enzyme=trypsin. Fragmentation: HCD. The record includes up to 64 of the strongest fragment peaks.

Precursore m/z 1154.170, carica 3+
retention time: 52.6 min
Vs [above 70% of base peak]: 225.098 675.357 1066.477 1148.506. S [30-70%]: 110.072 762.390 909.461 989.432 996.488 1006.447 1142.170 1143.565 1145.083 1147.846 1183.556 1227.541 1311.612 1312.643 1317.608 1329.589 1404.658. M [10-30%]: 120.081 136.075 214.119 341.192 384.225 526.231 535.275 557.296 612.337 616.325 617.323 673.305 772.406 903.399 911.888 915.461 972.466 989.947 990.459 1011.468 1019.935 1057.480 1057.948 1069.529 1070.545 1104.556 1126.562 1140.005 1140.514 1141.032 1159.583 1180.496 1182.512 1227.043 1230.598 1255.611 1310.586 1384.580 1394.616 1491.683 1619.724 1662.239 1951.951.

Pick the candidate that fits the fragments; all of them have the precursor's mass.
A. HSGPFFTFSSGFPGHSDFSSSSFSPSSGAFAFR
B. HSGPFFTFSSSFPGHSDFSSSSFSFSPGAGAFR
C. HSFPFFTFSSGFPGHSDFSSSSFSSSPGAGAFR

B fits best.

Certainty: fairly confident, 90%
Fragment assignments: 110.072 [immonium H] | 120.081 [immonium F] | 225.098 [b2+] | 526.231 [b5+] | 673.305 [b6+] | 675.357 [y7+] | 762.390 [y8+] | 903.399 [b8-H2O+] | 909.461 [y9+] | 911.888 [b17++] | 989.432 [y19++] | 990.459 [b9-H2O+] | 996.488 [y10+] | 1019.935 [b19-H2O++] | 1057.480 [y21-H2O++] | 1057.948 [y21-NH3++] | 1066.477 [y21++] | 1140.005 [y22++] | 1140.514 [y22++ isotope] | 1143.565 [y11+] | 1148.506 [p-NH3+++] | 1182.512 [b11+] | 1227.043 [y24++] | 1227.541 [y24++ isotope] | 1230.598 [y12+] | 1317.608 [y13+] | 1329.589 [b12+] | 1384.580 [b26-H2O++] | 1394.616 [y27++] | 1404.658 [y14+] | 1491.683 [y15+] | 1662.239 [y32++]